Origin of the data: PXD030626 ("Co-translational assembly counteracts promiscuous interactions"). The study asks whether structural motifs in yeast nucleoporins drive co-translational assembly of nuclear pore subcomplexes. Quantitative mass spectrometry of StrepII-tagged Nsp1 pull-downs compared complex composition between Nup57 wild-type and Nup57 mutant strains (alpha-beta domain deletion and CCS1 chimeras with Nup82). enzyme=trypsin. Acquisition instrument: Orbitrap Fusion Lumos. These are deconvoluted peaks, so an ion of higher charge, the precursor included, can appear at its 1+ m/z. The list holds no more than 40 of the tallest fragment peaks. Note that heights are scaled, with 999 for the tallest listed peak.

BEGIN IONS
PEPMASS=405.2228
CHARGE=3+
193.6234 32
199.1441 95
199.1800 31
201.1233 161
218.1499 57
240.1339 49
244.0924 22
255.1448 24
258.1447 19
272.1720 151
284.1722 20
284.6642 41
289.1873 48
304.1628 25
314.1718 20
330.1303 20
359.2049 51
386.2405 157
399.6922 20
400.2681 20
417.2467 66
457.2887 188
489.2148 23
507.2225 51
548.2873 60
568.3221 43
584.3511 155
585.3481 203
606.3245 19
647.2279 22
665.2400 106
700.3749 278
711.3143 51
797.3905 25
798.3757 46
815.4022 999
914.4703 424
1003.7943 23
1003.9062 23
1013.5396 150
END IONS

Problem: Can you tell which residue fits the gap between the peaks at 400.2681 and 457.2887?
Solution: The gap equals 57.0206 and corresponds to glycine (G), which has a residue mass of 57.0215.

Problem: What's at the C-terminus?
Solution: R (arginine).

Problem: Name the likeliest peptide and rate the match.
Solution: TVVVDDQGKPR
Estimated confidence: 99%

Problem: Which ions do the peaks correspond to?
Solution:
272.1720 → y2
400.2681 → y3
457.2887 → y4
585.3481 → y5
700.3749 → y6
815.4022 → y7
914.4703 → y8
1013.5396 → y9
201.1233 → b2
255.1448 → y2-17
568.3221 → y5-17
284.6642 → y5-17^2+
797.3905 → y7-18
798.3757 → y7-17
399.6922 → y7-17^2+
199.1441 → internal-VV
244.0924 → internal-DQ
314.1718 → internal-VVD
330.1303 → internal-VDD